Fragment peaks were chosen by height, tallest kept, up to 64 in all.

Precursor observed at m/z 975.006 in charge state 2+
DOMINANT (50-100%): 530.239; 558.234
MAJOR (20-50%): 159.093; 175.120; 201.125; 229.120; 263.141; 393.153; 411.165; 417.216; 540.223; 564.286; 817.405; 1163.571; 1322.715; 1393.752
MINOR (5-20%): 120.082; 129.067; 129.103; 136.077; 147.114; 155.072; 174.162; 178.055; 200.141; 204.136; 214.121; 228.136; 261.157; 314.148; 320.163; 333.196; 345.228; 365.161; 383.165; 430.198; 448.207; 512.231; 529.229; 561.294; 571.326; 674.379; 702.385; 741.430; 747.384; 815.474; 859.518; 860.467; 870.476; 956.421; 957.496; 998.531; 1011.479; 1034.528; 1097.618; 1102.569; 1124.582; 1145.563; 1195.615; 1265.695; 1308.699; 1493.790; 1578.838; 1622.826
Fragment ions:
ion	m/z
y1	175.120
y3	345.228
y5	571.326
y7	741.430
y8	870.476
y9	998.531
y12	1265.695
y13	1322.715
y14	1393.752
y16	1578.838
Rank 1: LEQGQAGPAVQEGLPEGLR
Posterior probability: 0.99
Formula: C83H137N25O29 | Protein match: Ras-related protein Rab-44 (RAB44, Q7Z6P3) | Residues: 632-650

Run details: The sample was taken from Homo sapiens. For digestion, trypsin was used. Source instrument: Q Exactive. Processing: isotope clusters collapsed and converted to charge 1; other peaks left as measured.